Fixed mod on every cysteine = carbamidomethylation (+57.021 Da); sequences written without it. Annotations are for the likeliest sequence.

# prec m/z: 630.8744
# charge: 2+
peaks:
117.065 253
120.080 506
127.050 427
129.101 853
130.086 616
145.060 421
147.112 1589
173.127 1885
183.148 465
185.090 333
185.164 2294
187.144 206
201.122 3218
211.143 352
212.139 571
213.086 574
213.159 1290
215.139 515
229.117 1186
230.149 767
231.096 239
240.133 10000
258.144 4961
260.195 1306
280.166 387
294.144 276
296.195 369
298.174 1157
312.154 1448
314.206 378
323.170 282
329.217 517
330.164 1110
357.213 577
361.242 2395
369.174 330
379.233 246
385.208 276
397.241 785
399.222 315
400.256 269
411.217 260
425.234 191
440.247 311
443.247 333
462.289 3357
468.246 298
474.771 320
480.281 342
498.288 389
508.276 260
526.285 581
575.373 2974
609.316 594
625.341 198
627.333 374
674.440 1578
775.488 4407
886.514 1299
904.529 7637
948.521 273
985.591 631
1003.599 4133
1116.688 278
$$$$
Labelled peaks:
117.065 → a2
127.050 → b2-H2O
129.101 → y1-H2O
130.086 → y1-NH3
145.060 → b2
147.112 → y1
173.127 → internal SI-CO
185.164 → internal IV-CO
187.144 → internal LT-CO
201.122 → internal SI
213.086 → internal ET-H2O
213.159 → internal IV
215.139 → internal LT
229.117 → internal VE
230.149 → a3
231.096 → internal ET
240.133 → b3-H2O
258.144 → b3
260.195 → y2
296.195 → internal TVL-H2O
312.154 → internal VET-H2O
314.206 → internal TVL
329.217 → a4
330.164 → internal VET
357.213 → b4
361.242 → y3
443.247 → internal IVET
462.289 → y4
468.246 → b5-H2O
575.373 → y5
674.440 → y6
775.488 → y7
886.514 → y8-H2O
904.529 → y8
985.591 → y9-H2O
1003.599 → y9
1116.688 → y10
Suggested sequence: GSIVETVLTTLK
Posterior probability: 0.99
PTMs: none
Error: +0.5 ppm
Bonds covered: 10 of 11
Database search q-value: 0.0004
Observed mass: 1259.734 Da

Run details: Protein cleavage by trypsin. MS instrument: Q Exactive. The peak lists were processed by MaxQuant, which moves fragments of known charge to their 1+ m/z.